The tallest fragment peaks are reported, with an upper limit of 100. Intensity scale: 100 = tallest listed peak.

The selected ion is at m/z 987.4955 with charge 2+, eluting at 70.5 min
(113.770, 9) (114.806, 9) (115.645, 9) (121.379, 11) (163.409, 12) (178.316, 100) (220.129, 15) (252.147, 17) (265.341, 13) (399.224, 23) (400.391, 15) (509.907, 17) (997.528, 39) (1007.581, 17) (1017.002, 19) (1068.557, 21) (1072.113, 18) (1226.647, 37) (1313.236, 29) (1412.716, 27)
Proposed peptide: DLVAYWGTAPTGRPHLGY [0.90]
Mods: none | Matched intensity: 32% | Cleavages seen: 5 of 17 | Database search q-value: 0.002 | Observed mass: 1972.976 Da | Stretches of unproven order: D1-A4, G7-T8, P10-Y18
Annotation: y9 at 997.528, y10 at 1068.557, y12 at 1226.647, y13 at 1412.716, b4 at 399.224

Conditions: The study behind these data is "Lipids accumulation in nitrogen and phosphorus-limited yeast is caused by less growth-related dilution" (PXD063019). Species listed for the study: Yarrowia lipolytica and Rhodotorula toruloides. Conditions of this sample: strain: IFO0880; material: cells; method: label-free data-dependent acquisition, Orbitrap Fusion Lumos. Protease for the digest: trypsin. Fragmented using HCD.